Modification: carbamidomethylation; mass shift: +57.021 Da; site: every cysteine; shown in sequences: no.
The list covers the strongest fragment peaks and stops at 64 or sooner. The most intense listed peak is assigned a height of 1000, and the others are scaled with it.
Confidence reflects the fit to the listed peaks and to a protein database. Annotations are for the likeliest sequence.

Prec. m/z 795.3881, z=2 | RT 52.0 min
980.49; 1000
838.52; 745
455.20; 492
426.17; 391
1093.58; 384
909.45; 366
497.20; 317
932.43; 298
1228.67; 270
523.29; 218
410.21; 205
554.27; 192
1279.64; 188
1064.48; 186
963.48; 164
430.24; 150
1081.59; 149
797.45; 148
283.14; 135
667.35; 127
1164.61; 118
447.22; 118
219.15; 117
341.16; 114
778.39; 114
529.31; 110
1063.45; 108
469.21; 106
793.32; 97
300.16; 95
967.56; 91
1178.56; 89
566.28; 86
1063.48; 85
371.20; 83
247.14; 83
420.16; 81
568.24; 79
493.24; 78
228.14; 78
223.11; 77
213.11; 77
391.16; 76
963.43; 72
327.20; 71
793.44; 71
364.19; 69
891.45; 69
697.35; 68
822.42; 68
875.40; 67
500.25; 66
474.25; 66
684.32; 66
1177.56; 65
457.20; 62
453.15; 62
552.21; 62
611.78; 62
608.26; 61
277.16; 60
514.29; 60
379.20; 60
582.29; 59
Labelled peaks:
a2 283.14
int(DAL) 300.16
int(LVN) 327.20
y3 341.16
b3 426.17
y4 455.20
a4 469.21
b4 497.20
y5 554.27
y6 667.35
y7-NH3 778.39
y8 909.45
y9 980.49
y10 1093.58
y11 1164.61
y12 1279.64
Sequences that fit:
#1 FYDALANQLVNQGH | almost certain, 99%
Chemical formula: C71H104N20O22 | Intensity explained: 44% | Backbone bonds with an ion: 9 of 13 | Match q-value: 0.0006 | Neutral mass: 1588.762 Da | Residues the ladder does not order: F1-Y2, N7-Q8, Q12-H14

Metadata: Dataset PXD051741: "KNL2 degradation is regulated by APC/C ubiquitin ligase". The origin of the sample is Arabidopsis thaliana. The sample: extract: IgG bead affinity purification, in-gel tryptic digest. Protein cleavage by trypsin. The data come from maXis.